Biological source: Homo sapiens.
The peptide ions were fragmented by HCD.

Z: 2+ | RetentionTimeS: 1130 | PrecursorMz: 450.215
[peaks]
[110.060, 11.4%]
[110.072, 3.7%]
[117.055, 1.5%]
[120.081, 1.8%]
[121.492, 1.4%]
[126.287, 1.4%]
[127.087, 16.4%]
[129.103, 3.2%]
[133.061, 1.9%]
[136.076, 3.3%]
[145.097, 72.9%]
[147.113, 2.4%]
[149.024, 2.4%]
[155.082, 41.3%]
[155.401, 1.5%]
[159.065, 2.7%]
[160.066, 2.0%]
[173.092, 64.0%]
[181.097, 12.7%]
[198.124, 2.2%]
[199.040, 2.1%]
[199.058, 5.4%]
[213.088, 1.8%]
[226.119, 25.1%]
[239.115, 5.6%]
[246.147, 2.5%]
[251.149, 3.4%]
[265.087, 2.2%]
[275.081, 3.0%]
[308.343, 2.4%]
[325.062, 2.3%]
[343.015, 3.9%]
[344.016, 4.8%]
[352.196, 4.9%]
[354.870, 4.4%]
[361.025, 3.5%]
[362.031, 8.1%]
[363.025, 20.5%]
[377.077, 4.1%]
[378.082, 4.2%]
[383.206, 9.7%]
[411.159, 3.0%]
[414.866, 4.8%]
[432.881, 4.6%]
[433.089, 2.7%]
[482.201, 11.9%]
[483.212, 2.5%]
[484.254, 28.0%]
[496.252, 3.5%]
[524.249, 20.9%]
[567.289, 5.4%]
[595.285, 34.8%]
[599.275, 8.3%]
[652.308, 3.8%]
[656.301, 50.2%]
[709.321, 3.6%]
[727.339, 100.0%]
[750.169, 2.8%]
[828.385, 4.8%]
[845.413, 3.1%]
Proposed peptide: ATAGDTHLGG
P(correct): 99%
Other contenders: none close
Modified residues: none
Elemental formula: C36H58N12O15
Theoretical neutral mass: 898.4145 Da
Intensity explained: 64%
Precursor neutral mass: 898.415 Da
Residues whose order the peaks leave open: none
Identified fragments: 110.072: imm H, 133.061: y2, 145.097: a2, 155.082: b2-H2O, 173.092: b2, 226.119: b3-H2O, 239.115: int(TH), 246.147: y3, 251.149: int(HL), 352.196: int(THL), 383.206: y4, 484.254: y5, 599.275: y6, 656.301: y7, 709.321: y8-H2O, 727.339: y8, 828.385: y9